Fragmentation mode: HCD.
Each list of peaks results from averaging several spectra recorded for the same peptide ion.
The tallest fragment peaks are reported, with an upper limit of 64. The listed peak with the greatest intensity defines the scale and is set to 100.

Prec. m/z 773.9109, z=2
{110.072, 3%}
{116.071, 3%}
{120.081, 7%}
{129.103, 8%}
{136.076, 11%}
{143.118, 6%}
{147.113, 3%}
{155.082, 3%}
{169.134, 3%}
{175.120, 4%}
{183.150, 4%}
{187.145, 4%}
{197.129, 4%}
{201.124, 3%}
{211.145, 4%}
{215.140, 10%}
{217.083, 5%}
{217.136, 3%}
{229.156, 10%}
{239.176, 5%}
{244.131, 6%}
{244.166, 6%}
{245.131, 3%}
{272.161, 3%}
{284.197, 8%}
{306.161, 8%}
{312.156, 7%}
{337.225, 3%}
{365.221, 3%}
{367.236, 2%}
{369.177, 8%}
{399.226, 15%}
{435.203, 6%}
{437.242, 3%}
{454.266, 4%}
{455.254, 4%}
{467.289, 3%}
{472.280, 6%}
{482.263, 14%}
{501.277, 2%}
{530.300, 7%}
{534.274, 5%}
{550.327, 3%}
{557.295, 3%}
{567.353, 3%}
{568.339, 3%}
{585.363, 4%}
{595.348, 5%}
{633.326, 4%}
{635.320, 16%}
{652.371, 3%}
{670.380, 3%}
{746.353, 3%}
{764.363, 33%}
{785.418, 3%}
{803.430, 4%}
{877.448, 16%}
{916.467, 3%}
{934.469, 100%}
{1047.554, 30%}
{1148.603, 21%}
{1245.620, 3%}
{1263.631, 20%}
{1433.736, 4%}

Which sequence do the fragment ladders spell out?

Precursor (2+) at m/z 773.9109: neutral mass 1545.807 Da.

y series from the C-terminal end, starting value H2O + H+ (19.018):
y2 306.161: +287.143 = a gap that fits M + R, or T + W (order open)
y3 435.203: +129.042 = E
y4 534.274: +99.071 = V
y5 635.320: +101.046 = T
y6 764.363: +129.043 = E
y7 877.448: +113.085 = L/I
y8 934.469: +57.021 = G
y9 1047.554: +113.085 = L/I
y10 1148.603: +101.049 = T
y11 1263.631: +115.028 = D
y13 1433.736: +170.105 = a gap that fits A + V, or G + L/I (order open)
Remainder from the last y ion to MH+: 113.08 = L/I

b series from the N-terminal end, starting value H+ (1.007):
b? 284.197: +283.190 = a gap (residues unknown)
b? 399.226: +115.029 = D
b? 670.380: +271.154 = a gap (residues unknown)

These steps get as far as L[170.105 Da]DTLGLETVE[287.143 Da], leaving the gaps open. L stands for leucine or isoleucine, which have the same mass.

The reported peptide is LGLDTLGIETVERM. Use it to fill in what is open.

170.105 = GL (calculated 170.106)
287.143 = RM (calculated 287.142)
Total: 1545.807 Da calculated, 1545.807 Da from the precursor.

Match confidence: firm, 99%
Peak annotations:
  143.118 a2
  187.145 internal TL-CO
  197.129 internal TL-H2O
  201.124 internal TV
  215.140 internal TL
  217.083 internal DT
  272.161 internal TLG
  284.197 b3
  306.161 y2
  399.226 b4
  435.203 y3
  482.263 b5-H2O
  534.274 y4
  595.348 b6-H2O
  635.320 y5
  652.371 b7-H2O
  670.380 b7
  746.353 y6-H2O
  764.363 y6
  877.448 y7
  916.467 y8-H2O
  934.469 y8
  1047.554 y9
  1148.603 y10
  1245.620 y11-H2O
  1263.631 y11
  1433.736 y13